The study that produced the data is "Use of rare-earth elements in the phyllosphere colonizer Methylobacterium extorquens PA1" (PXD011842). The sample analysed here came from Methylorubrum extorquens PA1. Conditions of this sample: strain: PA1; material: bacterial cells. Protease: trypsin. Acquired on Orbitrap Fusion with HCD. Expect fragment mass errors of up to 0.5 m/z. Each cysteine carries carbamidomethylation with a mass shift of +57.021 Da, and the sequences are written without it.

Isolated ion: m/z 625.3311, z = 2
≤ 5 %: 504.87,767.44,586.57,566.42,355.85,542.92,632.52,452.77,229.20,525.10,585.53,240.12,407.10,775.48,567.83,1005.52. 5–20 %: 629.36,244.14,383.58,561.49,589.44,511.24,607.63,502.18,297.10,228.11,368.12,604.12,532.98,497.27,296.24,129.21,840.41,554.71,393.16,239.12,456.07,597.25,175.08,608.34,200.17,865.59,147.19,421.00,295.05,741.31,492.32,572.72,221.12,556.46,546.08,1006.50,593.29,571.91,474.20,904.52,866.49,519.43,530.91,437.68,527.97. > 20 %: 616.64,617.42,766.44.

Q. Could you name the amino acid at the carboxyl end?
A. R, that is, arginine.

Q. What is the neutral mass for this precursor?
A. The neutral mass is 1248.648 Da, from (m/z − 1.00728) × 2.

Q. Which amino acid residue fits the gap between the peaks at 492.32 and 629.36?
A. The distance between the peaks is 137.04, which fits the residue mass of histidine (H), 137.06.

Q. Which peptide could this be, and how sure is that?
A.
1) QGAGAVHHVAFR (confident, 99%)

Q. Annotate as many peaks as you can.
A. 175.08 -> y(1), 239.12 -> b(3)-H2O, 296.24 -> b(4)-H2O, 297.10 -> b(4)-NH3, 368.12 -> b(5)-NH3, 383.58 -> y(6)++, 393.16 -> y(3), 474.20 -> y(4)-H2O, 492.32 -> y(4), 561.49 -> y(11)++, 604.12 -> b(7)-NH3, 616.64 -> p-H2O++, 629.36 -> y(5), 741.31 -> b(8)-NH3, 766.44 -> y(6), 767.44 -> y(6) M+1, 840.41 -> b(9)-NH3, 865.59 -> y(7)

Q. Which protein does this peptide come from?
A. Dioxygenase (Q93LX2), residues 215 to 226; the same sequence is also encoded elsewhere (other genes: 2).

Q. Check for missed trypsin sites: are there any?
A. Count: 0.

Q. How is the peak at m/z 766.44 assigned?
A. mz=766.44; ion=y(6); description=the last 6 residues (HHVAFR), charge 1+

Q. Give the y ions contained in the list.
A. y1, y3, y4, y5, y6, y7 and y11.